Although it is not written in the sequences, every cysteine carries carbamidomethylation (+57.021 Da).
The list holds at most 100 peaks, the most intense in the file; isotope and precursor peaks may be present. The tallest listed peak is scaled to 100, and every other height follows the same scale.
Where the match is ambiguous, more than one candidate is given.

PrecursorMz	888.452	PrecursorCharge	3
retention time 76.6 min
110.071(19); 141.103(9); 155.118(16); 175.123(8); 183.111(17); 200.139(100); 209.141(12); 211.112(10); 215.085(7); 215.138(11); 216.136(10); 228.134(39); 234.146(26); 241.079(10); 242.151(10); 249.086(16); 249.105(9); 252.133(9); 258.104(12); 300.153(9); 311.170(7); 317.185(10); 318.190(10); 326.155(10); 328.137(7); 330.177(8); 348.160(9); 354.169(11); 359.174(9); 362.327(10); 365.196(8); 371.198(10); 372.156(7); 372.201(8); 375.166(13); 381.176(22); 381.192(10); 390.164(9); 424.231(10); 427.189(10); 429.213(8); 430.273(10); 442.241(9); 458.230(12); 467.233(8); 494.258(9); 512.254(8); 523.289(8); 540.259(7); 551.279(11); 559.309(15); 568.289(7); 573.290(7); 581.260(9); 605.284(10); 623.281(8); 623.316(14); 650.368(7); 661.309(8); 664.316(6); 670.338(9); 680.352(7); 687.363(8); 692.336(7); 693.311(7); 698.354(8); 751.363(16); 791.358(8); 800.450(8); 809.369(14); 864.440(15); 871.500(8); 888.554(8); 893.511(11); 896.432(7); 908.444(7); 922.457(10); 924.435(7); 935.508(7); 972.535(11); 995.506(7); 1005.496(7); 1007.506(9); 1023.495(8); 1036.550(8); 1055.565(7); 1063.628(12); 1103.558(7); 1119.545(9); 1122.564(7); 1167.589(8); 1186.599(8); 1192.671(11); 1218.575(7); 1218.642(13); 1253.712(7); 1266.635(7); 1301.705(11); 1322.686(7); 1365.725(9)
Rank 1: NIM(ox)TLEESVQHVVMTAIQELM(ox)SK, 85%
Theoretical neutral mass: 2662.3016 Da
Share of listed intensity explained: 38%
Backbone bonds with an ion: 12 of 22
Protein match: Protein Hook homolog 1 (Hook1, Q8BIL5)
Position in protein: 140-162
Measured neutral mass: 2662.334 Da
Residues whose order the peaks leave open: N1-I2, T4-H11, T15-A16, S22-K23
Fragment ions: 234.146 y2 | 381.176 y3 | 494.258 y4 | 623.316 y5 | 751.363 y6 | 864.440 y7 | 1036.550 y9 | 1167.589 y10 | 1266.635 y11 | 1365.725 y12 | 1218.575 y21++ | 228.134 b2 | 375.166 b3 | 216.136 y2-H2O | 559.309 y5-CH4SO | 605.284 y5-H2O | 687.363 y6-CH4SO | 800.450 y7-CH4SO | 972.535 y9-CH4SO | 1301.705 y12-CH4SO | 1186.599 y21-CH4SO++ | 211.112 b2-NH3 | 311.170 b3-CH4SO | 200.139 a2 | 348.160 int LM(ox)S | 110.071 immonium H

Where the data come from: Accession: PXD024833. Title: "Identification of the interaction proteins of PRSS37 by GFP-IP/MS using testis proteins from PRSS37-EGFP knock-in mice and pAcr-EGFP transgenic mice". Sample origin: Mus musculus. Sample details: material: testis; genotype: PRSS37-EGFP knock-in heterozygous; extract: anti-GFP immunoprecipitation. Enzyme used for proteolysis: trypsin. Instrument = TripleTOF 5600.